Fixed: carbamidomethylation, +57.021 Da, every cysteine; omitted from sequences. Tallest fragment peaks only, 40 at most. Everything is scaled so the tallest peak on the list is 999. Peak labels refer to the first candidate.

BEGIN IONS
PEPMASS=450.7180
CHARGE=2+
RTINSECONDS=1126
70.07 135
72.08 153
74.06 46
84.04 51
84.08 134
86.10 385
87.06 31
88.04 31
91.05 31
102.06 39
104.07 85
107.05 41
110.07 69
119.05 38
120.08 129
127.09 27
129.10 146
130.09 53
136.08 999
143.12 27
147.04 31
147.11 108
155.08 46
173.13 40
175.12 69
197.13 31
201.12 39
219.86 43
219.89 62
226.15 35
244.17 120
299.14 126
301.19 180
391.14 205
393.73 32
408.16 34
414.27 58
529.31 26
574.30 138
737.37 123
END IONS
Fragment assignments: 147.11 [y1+ +K], 244.17 [y2+ +P], 301.19 [y3+ +G], 414.27 [y4+ +L], 574.30 [y5+ +C], 737.37 [y6+ +Y], 129.10 [y1-H2O+], 130.09 [y1-NH3+], 226.15 [y2-H2O+], 299.14 [a2+], 127.09 [GP-CO internal], 155.08 [GP internal], 70.07 [immonium P], 84.08 [immonium K-NH3], 86.10 [immonium L/I], 136.08 [immonium Y]
Proposed peptide: YYCLGPK
Assignment confidence: 0.99
Modifications: only the fixed ones | Molecular formula: C42H61N9O11S | Precursor mass error: +0.4 ppm | Explained intensity: 67% | Backbone bonds with an ion: 6 of 6 | Protein's organism: Plasmodium falciparum | Order not fixed by the main ion series: none

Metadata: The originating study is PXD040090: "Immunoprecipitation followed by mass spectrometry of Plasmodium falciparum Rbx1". Species of origin: Plasmodium falciparum 3D7. The sample: genotype: episomal PfRbx1-myc expression; treatment: Myc-Trap immunoprecipitation; extract: anti-Myc immunoprecipitate eluate. Protein digestion was performed with trypsin. Acquisition: HCD on Q Exactive HF.